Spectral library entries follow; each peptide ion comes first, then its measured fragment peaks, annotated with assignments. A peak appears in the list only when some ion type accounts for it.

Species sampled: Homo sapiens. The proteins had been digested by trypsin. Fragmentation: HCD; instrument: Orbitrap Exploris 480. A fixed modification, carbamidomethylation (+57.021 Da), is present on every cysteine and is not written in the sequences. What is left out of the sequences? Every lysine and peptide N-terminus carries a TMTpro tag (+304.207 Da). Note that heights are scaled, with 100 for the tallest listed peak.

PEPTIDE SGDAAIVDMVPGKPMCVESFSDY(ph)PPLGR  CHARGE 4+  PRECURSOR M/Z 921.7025
(104.053,17) "imm(M)"
(120.081,10) "imm(F)"
(136.076,8) "imm(Y)"
(175.119,8) "y(1)"
(232.140,5) "y(2)"
(305.215,12) "tag ion"
(328.187,6) "int. IVD"
(539.330,16) "y(5)"
(564.294,8) "b(3)"
(587.382,16) "int. PGK"
(635.331,16) "b(4)"
(706.368,100) "b(5)"
(782.359,11) "y(6)"
(819.451,32) "b(6)"
(897.385,5) "y(7)"
(984.416,6) "y(8)"
(1033.548,24) "b(8)"
(1164.586,5) "b(9)"
(1211.068,12) "y(18) 2+"
(1211.568,27) "y(18) 2+ iso1"
(1212.069,49) "y(18) 2+ iso2"
(1218.518,6) "y(10)"
Chance of being right: 99%

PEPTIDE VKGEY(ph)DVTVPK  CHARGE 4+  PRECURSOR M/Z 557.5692
(216.042,12) "imm(Y(ph))"
(274.691,78) "y(2) 2+"
(305.215,7) "tag ion"
(376.288,3) "a(1)"
(404.283,12) "b(1)"
(418.797,31) "b(2) 2+"
(447.307,7) "b(3) 2+"
(451.320,38) "y(1)"
(511.829,28) "b(4) 2+"
(545.128,3) "int. GEY(ph)D"
(548.373,100) "y(2)"
(633.344,12) "b(5) 2+"
(647.441,3) "y(3)"
(690.857,85) "b(6) 2+"
(740.391,16) "b(7) 2+"
(740.892,16) "b(7) 2+ iso1"
(781.909,44) "b(8)-H2O 2+"
(782.411,55) "b(8)-H2O 2+ iso1"
(790.914,7) "b(8) 2+"
Chance of being right: 99%